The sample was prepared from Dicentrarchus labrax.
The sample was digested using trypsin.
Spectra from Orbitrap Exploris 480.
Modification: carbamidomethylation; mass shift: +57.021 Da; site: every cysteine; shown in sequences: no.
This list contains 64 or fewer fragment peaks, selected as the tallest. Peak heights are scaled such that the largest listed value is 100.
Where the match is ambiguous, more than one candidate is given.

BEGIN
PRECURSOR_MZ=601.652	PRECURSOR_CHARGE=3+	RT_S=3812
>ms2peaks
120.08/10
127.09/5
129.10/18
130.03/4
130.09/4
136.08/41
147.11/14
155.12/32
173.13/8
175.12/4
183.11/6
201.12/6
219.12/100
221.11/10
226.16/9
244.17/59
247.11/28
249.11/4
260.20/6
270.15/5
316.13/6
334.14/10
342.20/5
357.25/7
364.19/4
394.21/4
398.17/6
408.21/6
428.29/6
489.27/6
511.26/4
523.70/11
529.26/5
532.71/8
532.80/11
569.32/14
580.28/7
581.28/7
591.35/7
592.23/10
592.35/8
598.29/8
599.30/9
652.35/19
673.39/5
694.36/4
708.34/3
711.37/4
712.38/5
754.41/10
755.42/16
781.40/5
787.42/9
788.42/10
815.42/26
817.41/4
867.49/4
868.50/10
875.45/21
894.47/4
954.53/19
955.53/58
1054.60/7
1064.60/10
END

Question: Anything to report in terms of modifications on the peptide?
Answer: Modifications to report: none.

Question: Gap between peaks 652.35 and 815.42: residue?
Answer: The gap equals 163.07 and corresponds to tyrosine (Y), which has a residue mass of 163.06.

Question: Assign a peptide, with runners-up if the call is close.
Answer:
  RPQVGNYLSDAIDNIK [very high]

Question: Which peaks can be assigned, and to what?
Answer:
147.11 y_1
260.20 y_2
489.27 y_4
673.39 y_6
788.42 y_7
875.45 y_8
652.35 b_6
815.42 b_7
408.21 b_7²⁺
129.10 y_1-H2O
130.09 y_1-NH3
787.42 a_7
364.19 internal-YLS
136.08 immonium Y